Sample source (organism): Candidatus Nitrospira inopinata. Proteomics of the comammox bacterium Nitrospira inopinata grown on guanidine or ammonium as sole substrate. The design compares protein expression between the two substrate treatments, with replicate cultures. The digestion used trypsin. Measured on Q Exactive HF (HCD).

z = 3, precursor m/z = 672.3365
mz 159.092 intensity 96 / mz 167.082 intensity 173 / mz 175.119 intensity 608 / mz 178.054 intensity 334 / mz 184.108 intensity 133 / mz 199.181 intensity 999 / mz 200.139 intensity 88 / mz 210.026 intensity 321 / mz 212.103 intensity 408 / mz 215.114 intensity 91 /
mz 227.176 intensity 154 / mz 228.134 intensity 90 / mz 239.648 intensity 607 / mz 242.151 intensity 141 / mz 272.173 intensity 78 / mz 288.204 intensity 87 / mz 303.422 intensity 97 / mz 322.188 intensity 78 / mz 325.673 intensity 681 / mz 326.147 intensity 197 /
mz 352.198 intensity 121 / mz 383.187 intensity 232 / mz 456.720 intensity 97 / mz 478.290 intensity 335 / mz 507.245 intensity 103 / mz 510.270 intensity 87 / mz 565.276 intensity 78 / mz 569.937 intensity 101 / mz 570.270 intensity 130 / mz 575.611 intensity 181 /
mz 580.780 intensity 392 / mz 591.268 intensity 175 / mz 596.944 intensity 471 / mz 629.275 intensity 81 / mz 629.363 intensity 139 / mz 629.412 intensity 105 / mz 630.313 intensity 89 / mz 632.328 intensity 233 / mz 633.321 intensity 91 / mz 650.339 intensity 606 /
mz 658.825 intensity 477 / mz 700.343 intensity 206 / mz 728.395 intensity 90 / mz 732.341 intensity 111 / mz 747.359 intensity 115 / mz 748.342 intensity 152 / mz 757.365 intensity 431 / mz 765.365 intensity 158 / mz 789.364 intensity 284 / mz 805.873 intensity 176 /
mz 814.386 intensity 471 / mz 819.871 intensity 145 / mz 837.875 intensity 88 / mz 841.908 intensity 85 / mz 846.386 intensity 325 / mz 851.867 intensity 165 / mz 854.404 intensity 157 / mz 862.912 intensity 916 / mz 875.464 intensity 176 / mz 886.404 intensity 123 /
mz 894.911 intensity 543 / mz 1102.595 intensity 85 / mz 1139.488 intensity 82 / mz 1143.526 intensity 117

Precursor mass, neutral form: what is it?
Taking the proton mass 1.00728 off the m/z and then multiplying by 3 gives 2013.988 Da.

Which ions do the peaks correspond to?
m/z 175.12: y(1) +R
m/z 478.29: y(3) +FR
m/z 239.65: y(3)(2+)
m/z 650.34: y(5) +GD
m/z 325.67: y(5)(2+)
m/z 765.37: y(6) +N(+0.98)
m/z 383.19: y(6)(2+)
m/z 456.72: y(7)(2+) +F
m/z 507.25: y(8)(2+) +T
m/z 580.78: y(9)(2+) +F
m/z 630.31: y(10)(2+) +V
m/z 658.83: y(11)(2+) +G
m/z 732.34: y(12)(2+) +M(+15.99)
m/z 789.36: y(13)(2+) +N
m/z 846.39: y(14)(2+) +N
m/z 894.91: y(15)(2+) +P
m/z 596.94: y(15)(3+)
m/z 227.18: b(2) +LI
m/z 632.33: y(5)-H2O
m/z 747.36: y(6)-H2O
m/z 748.34: y(6)-NH3
m/z 1143.53: y(9)-NH3
m/z 700.34: y(12)-CH4SO(2+)
m/z 757.37: y(13)-CH4SO(2+)
m/z 814.39: y(14)-CH4SO(2+)
m/z 837.88: y(14)-NH3(2+)
m/z 862.91: y(15)-CH4SO(2+)
m/z 886.40: y(15)-NH3(2+)
m/z 199.18: a(2)
m/z 184.11: internal PN-CO
m/z 212.10: internal PN
m/z 326.15: internal PNN
m/z 629.28: internal PNNM(+15.99)GV

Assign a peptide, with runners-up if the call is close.
LIPNNM(+15.99)GVFTFN(+0.98)GDFRR, very high